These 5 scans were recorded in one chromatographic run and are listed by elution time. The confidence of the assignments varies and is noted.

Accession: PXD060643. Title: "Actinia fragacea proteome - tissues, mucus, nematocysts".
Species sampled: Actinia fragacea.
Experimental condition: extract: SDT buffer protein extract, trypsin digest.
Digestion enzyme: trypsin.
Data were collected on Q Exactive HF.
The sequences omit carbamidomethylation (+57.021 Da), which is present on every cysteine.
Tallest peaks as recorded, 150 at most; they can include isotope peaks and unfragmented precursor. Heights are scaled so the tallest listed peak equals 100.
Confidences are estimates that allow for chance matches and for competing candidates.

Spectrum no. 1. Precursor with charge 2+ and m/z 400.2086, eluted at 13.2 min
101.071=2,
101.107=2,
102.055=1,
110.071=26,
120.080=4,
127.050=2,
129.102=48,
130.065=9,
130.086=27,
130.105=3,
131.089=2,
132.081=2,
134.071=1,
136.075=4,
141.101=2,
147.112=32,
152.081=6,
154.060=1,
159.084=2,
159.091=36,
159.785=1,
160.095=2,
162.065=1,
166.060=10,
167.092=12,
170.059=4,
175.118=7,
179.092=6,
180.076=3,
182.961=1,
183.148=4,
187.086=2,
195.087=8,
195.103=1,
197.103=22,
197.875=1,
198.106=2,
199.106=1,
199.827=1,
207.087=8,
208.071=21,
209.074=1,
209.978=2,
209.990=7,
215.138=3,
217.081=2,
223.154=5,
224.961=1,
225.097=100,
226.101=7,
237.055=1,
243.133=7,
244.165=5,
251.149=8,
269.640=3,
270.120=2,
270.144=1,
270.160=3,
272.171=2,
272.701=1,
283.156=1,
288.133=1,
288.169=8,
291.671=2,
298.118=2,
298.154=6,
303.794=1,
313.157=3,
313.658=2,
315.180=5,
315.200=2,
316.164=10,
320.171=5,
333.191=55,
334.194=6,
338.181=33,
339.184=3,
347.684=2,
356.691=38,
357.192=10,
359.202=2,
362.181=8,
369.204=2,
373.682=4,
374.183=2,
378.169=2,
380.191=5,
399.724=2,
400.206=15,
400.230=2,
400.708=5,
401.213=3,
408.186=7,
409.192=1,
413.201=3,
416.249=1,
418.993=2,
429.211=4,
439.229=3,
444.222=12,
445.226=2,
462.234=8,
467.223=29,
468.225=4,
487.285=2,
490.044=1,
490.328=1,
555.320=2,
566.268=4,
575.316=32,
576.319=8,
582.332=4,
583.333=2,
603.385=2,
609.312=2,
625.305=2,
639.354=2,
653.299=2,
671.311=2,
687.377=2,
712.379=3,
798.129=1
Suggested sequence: SHLM(ox)PAK
Chance of being right: 0.55
Could also be: something else - 0.45
Fragment matches: 101.11 Imm-K, 110.07 Imm-H, 129.10 y_1-18, 130.09 y_1-17, 130.11 y_1-18 iso1, 131.09 y_1-17 iso1, 147.11 y_1, 197.10 a_2, 198.11 a_2 iso1, 207.09 b_2-18, 223.15 int(HL-28), 225.10 b_2, 226.10 b_2 iso1, 251.15 int(HL), 288.17 y_5^2+, 315.20 y_3, 320.17 b_3-18, 338.18 b_3, 339.18 b_3 iso1, 356.69 y_6^2+, 357.19 y_6^2+ iso1, 400.21 p^2+, 400.71 p^2+ iso1, 401.21 p^2+ iso2, 429.21 int(LM(ox)PA), 444.22 y_4-18, 445.23 y_4-18 iso1, 462.23 y_4, 575.32 y_5, 576.32 y_5 iso1, 625.31 a_6, 653.30 b_6, 712.38 y_6

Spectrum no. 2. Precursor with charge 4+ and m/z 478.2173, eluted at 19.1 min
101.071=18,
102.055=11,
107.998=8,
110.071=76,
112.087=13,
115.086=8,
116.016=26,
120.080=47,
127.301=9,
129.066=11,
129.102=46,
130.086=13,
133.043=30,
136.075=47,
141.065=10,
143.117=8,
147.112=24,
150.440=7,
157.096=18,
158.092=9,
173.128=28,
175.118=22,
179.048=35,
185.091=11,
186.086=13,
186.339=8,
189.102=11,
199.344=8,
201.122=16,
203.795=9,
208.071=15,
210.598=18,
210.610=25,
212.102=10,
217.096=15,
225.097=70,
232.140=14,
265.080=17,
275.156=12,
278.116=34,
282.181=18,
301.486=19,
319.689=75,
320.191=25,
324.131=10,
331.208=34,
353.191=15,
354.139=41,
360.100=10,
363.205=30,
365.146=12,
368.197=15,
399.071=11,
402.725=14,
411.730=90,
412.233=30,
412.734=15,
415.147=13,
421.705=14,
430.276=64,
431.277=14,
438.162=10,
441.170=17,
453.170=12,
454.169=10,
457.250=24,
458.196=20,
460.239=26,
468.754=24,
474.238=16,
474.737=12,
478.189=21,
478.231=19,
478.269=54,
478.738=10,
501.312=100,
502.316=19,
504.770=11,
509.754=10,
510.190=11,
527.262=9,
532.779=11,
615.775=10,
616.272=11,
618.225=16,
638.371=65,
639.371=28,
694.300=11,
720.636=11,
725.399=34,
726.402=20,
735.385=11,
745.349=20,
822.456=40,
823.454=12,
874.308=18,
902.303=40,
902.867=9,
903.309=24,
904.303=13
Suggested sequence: none found

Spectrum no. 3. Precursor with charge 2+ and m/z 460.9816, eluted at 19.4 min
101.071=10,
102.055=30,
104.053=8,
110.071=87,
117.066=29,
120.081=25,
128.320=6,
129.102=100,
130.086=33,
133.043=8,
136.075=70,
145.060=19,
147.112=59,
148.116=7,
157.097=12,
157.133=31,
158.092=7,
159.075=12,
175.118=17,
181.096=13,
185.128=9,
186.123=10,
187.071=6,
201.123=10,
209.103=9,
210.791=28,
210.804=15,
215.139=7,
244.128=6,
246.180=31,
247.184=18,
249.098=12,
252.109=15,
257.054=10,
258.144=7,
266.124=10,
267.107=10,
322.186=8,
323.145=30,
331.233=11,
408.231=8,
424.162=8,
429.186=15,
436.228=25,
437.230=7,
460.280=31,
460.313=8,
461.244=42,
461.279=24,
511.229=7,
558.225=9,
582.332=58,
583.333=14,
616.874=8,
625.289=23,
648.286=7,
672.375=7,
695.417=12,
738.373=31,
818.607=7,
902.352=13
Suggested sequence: no confident match

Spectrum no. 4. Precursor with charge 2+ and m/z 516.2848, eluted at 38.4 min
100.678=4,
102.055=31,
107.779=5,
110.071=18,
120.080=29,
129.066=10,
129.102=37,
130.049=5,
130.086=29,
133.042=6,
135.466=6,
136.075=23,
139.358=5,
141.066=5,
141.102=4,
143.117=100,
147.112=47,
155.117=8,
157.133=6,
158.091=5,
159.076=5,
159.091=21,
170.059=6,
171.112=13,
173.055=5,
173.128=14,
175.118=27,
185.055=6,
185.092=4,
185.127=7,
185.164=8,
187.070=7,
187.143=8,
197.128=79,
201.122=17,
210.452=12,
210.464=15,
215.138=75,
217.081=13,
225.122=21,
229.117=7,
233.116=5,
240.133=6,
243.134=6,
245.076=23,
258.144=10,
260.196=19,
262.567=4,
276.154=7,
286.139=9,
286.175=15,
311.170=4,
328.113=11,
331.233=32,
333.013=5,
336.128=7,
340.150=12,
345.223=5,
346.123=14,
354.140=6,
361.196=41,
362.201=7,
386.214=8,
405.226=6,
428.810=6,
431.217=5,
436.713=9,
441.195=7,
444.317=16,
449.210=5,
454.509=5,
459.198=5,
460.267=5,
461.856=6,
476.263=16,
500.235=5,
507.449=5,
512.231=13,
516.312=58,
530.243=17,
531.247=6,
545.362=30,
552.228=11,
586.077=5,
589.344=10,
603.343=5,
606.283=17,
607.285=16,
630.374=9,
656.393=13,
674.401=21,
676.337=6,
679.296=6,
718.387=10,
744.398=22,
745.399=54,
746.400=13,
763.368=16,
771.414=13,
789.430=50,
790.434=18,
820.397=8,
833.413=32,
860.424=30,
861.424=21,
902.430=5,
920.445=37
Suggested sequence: ELDETLAIK
Chance of being right: 0.99
Calculated monoisotopic mass: 1030.5546 Da
Precursor mass error: +0.4 ppm
Cleavages seen: 7 of 8
Fragment matches: 102.06 a_1, 129.10 y_1-18, 130.09 y_1-17, 147.11 y_1, 215.14 a_2, 225.12 b_2-18, 243.13 b_2, 260.20 y_2, 286.18 int(TLA), 328.11 int(DET-18), 331.23 y_3, 340.15 b_3-18, 346.12 int(DET), 386.21 y_7-18^2+, 444.32 y_4, 545.36 y_5, 656.39 y_6-18, 674.40 y_6, 771.41 y_7-18, 789.43 y_7, 790.43 y_7 iso1

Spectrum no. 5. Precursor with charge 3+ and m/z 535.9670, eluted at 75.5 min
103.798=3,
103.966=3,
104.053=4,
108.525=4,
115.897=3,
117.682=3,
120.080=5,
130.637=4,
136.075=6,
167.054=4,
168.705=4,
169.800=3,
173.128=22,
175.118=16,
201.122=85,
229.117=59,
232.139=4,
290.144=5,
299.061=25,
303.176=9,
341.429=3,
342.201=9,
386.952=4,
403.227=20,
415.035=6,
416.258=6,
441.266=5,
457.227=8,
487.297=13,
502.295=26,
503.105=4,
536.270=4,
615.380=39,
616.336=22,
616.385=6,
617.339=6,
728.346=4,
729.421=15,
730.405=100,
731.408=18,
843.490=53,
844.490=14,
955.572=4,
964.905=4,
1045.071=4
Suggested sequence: unassigned